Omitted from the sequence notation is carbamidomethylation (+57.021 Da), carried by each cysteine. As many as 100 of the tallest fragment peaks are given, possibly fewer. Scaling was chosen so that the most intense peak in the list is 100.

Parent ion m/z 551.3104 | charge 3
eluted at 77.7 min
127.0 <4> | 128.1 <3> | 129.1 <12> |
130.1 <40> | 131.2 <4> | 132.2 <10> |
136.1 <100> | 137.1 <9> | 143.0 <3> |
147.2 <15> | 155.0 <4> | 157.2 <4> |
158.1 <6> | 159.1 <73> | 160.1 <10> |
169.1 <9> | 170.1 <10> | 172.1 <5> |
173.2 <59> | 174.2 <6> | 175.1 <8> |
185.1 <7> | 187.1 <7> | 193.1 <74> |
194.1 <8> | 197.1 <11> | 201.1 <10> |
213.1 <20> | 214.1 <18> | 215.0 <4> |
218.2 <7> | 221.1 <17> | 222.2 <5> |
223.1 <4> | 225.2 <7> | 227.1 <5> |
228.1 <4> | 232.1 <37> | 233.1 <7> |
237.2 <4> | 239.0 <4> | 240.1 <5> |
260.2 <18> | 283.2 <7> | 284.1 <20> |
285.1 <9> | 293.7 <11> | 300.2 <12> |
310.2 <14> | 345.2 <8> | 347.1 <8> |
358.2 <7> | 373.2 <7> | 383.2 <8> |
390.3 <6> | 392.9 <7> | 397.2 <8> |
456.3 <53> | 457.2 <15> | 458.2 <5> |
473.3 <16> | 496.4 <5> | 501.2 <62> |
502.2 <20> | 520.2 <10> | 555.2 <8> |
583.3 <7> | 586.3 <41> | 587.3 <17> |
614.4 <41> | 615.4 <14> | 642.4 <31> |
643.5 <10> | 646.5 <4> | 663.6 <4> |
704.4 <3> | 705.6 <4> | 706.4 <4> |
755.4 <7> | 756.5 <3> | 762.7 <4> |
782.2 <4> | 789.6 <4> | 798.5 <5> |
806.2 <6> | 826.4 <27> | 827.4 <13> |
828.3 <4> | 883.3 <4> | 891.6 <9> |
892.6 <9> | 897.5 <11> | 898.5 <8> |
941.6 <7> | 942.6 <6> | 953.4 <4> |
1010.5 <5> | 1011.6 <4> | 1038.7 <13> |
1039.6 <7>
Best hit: SREQIPDALWPVLK, 99%
Matched intensity: 44%
Backbone bonds with an ion: 10 of 13
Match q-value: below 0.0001
Protein's organism: Mycolicibacterium smegmatis
Neutral mass: 1650.909 Da
Ion assignments:
ion	m/z
y1-18	129.1
y1-17	130.1
y1	147.2
imm(W)	159.1
b3^2	187.1
y2	260.2
a3	345.2
b3	373.2
y4	456.3
y4 13C	457.2
a4	473.3
b4	501.2
b4 13C	502.2
y9^2	520.2
a5	586.3
b5	614.4
b5 13C	615.4
y5	642.4
y5 13C	643.5
y6	755.4
y6 13C	756.5
b7	826.4
b7 13C	827.4
b8	897.5
b8 13C	898.5
y8	941.6
b9	1010.5
b9 13C	1011.6
y9	1038.7
y9 13C	1039.6

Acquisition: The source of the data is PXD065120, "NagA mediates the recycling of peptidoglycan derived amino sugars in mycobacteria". Sample organism: Mycolicibacterium smegmatis. Recorded for this sample: material: whole cells; medium: Middlebrook 7H9; time: mid-exponential phase (OD600 0.8); genotype: nagA deletion mutant. For digestion, trypsin was used. Measurements were performed with Orbitrap Fusion as the instrument. MS2 resolution: low (0.5 m/z tolerance).